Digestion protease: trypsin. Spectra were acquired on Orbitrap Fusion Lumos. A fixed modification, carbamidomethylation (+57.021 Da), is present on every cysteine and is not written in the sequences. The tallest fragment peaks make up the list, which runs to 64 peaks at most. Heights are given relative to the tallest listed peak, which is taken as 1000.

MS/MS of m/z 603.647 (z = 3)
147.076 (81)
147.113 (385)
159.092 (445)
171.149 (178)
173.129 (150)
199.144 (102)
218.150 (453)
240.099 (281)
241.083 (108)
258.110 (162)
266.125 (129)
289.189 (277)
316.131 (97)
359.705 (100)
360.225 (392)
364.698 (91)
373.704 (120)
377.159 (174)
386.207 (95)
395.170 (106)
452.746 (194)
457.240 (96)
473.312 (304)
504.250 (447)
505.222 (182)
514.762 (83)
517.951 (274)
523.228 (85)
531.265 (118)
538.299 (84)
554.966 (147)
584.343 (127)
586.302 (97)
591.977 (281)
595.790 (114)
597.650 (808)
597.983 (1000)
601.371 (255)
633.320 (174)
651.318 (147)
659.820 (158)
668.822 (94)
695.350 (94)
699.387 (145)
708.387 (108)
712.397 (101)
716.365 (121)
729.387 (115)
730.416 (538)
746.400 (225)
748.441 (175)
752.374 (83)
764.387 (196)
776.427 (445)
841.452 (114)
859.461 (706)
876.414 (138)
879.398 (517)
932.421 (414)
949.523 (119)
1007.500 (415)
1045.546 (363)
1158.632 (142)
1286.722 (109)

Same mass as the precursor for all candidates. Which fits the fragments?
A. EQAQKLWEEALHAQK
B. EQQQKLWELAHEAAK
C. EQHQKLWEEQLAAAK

The answer is EQHQKLWEEQLAAAK, option C. The matched b and y ions number 3 for A, 6 for B and 17 for C.

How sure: 0.99
Identified fragments:
* 147.11 = y1+
* 159.09 = imm(W)
* 218.15 = y2+
* 240.10 = b2-H2O+
* 241.08 = b2-NH3+
* 258.11 = b2+
* 266.13 = QH internal
* 289.19 = y3+
* 316.13 = WE internal
* 360.23 = y4+
* 373.70 = b6-H2O++
* 377.16 = b3-H2O+
* 395.17 = b3+
* 473.31 = y5+
* 505.22 = b4-H2O+
* 514.76 = y9-NH3++
* 517.95 = y13+++
* 523.23 = b4+
* 531.27 = b8-H2O++
* 584.34 = y6-NH3+
* 595.79 = b9-H2O++
* 597.65 = prec-H2O+++
* 597.98 = prec-NH3+++
* 601.37 = y6+
* 633.32 = b5-H2O+
* 651.32 = b5+
* 659.82 = b10-H2O++
* 668.82 = b10++
* 699.39 = y12-NH3++
* 712.40 = y7-H2O+
* 716.37 = b11-H2O++
* 730.42 = y7+
* 746.40 = b6-H2O+
* 752.37 = b12-NH3++
* 776.43 = y13++
* 841.45 = y8-H2O+
* 859.46 = y8+
* 1045.55 = y9+
* 1158.63 = y10+
* 1286.72 = y11+